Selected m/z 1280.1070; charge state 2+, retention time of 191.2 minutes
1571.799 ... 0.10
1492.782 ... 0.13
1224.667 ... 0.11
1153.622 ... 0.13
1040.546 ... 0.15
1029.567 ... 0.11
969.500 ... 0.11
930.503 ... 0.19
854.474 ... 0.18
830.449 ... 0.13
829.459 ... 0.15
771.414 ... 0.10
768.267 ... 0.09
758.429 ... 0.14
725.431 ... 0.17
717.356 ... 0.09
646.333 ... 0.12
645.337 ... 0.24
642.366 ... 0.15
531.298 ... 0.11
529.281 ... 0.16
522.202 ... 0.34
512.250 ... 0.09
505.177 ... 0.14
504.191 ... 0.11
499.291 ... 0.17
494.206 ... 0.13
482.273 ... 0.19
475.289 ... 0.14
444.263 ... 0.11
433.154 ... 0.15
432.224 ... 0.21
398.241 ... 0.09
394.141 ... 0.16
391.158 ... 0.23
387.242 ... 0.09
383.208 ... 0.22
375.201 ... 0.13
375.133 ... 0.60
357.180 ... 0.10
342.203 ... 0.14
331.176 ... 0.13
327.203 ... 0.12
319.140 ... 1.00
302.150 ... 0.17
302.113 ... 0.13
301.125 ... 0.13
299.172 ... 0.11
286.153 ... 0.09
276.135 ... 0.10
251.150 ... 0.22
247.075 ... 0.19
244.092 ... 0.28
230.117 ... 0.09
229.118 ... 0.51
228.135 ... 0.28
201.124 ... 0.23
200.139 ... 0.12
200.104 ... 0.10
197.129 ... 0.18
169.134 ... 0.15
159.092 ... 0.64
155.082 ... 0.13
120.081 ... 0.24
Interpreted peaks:
120.08	immonium F
159.09	immonium W
247.08	b(2)
299.17	ALN internal
319.14	y(2)
327.20	LNV internal
375.13	b(3)
394.14	FMD internal
398.24	ALNV internal
432.22	y(3)
433.15	MDW internal
494.21	a(4)
504.19	b(4)-H2O
505.18	b(4)-NH3
522.20	b(4)
531.30	y(4)
645.34	y(5)
768.27	b(6)
829.46	y(7)
930.50	y(8)
1029.57	y(9)
1492.78	y(13)
Sequences that fit: {"MDQFMDWLATQYVTALNVIHY": "firm"}
Modifications: none
Chemical formula: C118H171N27O33S2
Precursor mass error: +0.8 ppm
Source protein: Formate acetyltransferase (pflB, B4EV98)
Position in protein: 480-500
Taxon: Proteus mirabilis
Measured neutral mass: 2558.199 Da
Cleavage: one end was not made by the enzyme
Order taken from the database: M1-D2, M5-D6, W7-L8, A9-Y12, A15-L16, H20-Y21

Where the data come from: Species in the dataset: Candida albicans and Proteus mirabilis HI4320. Sample conditions: strain: HI4320; medium: KBM cell culture medium; treatment: none (unconditioned medium); time: 5 h. The peptides come from proteins digested with trypsin. The instrument in this experiment was Q Exactive HF.